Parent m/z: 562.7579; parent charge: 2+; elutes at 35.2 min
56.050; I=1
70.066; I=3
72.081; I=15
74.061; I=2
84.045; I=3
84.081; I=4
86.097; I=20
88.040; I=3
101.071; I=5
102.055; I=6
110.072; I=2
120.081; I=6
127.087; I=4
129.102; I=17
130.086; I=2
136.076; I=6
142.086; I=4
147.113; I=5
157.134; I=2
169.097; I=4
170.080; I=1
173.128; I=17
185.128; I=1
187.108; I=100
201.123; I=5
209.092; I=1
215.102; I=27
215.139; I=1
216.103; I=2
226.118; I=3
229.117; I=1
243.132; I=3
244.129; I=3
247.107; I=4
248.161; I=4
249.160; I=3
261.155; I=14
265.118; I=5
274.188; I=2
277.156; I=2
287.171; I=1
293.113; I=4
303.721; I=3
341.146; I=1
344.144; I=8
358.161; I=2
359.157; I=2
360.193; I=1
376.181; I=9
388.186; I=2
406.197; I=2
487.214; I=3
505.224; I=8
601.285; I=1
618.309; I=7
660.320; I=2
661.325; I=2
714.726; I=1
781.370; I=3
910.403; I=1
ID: DVEYLEDNK
Chance of being right: 0.99
Competing matches: -
Mods: none | Formula: C48H73N11O20 | Monoisotopic mass: 1123.5033 Da | Bond coverage: 7 of 8 | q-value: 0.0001 | From protein: Small ribosomal subunit protein uS8 (rpsH, A0A3F3HFK0) | Protein's organism: Fructobacillus tropaeoli | Residues the ladder does not order: D1-V2
Ions assigned:
56.050; I=1 (?)
70.066; I=3 (?)
72.081; I=15 (imm. V)
74.061; I=2 (?)
84.045; I=3 (imm. E-H2O)
84.081; I=4 (imm. K-NH3)
86.097; I=20 (imm. L/I)
88.040; I=3 (a1)
101.071; I=5 (?)
102.055; I=6 (imm. E)
110.072; I=2 (?)
120.081; I=6 (?)
127.087; I=4 (?)
129.102; I=17 (y1-H2O)
130.086; I=2 (y1-NH3)
136.076; I=6 (imm. Y)
142.086; I=4 (?)
147.113; I=5 (y1)
157.134; I=2 (?)
169.097; I=4 (?)
170.080; I=1 (?)
173.128; I=17 (?)
185.128; I=1 (?)
187.108; I=100 (a2)
201.123; I=5 (internal-VE-CO)
209.092; I=1 (?)
215.102; I=27 (b2)
215.139; I=1 (internal-LE-CO)
216.103; I=2 (?)
226.118; I=3 (?)
229.117; I=1 (internal-VE)
243.132; I=3 (internal-LE)
244.129; I=3 (y2-NH3)
247.107; I=4 (?)
248.161; I=4 (?)
249.160; I=3 (internal-YL-CO)
261.155; I=14 (y2)
265.118; I=5 (internal-EY-CO)
274.188; I=2 (?)
277.156; I=2 (internal-YL)
287.171; I=1 (?)
293.113; I=4 (internal-EY)
303.721; I=3 (?)
341.146; I=1 (?)
344.144; I=8 (b3)
358.161; I=2 (internal-LED)
359.157; I=2 (y3-NH3)
360.193; I=1 (?)
376.181; I=9 (y3)
388.186; I=2 (internal-EYL-H2O)
406.197; I=2 (internal-EYL)
487.214; I=3 (y4-H2O)
505.224; I=8 (y4)
601.285; I=1 (y5-NH3)
618.309; I=7 (y5)
660.320; I=2 (?)
661.325; I=2 (?)
714.726; I=1 (?)
781.370; I=3 (y6)
910.403; I=1 (?)

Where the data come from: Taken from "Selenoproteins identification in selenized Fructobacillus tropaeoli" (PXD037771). Source organism: Fructobacillus tropaeoli. The digest was prepared with trypsin. Instrument = Q Exactive HF; fragmentation = HCD.